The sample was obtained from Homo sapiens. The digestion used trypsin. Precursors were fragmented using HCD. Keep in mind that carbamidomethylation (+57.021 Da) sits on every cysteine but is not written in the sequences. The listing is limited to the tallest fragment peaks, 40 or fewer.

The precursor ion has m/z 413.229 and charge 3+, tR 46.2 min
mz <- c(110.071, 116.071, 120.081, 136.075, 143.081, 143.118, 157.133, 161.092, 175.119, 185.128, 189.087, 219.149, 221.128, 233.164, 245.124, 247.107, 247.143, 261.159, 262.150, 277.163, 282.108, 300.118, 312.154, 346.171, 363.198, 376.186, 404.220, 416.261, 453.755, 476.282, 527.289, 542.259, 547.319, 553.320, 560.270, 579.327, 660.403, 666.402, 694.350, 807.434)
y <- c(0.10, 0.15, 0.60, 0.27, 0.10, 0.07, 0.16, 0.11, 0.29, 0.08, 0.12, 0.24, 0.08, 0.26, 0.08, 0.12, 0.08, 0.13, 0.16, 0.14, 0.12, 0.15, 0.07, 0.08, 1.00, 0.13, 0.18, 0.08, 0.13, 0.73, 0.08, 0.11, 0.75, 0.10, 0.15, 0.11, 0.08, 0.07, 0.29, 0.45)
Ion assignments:
m/z 363.198: y3
m/z 547.319: y5
m/z 476.282: y4
m/z 120.081: immonium F
m/z 175.119: y1
m/z 233.164: a2
m/z 157.133: int LA-CO
m/z 262.150: y2
m/z 560.270: b5-H2O
m/z 261.159: b2
m/z 376.186: b3
m/z 189.087: int TS
m/z 161.092: int TS-CO
m/z 346.171: y3-NH3
m/z 245.124: y2-NH3
m/z 660.403: y6
m/z 185.128: int LA
Hits:
* FIDTTLAITSR: 0.99
Molecular formula: C55H92N14O18
Explained intensity: 60%
Protein: Mitochondrial import inner membrane translocase subunit Tim8 B (TIMM8B, Q9Y5J9)
Residues: 63-73
Protein's organism: Homo sapiens
Residues whose order the peaks leave open: F1-I2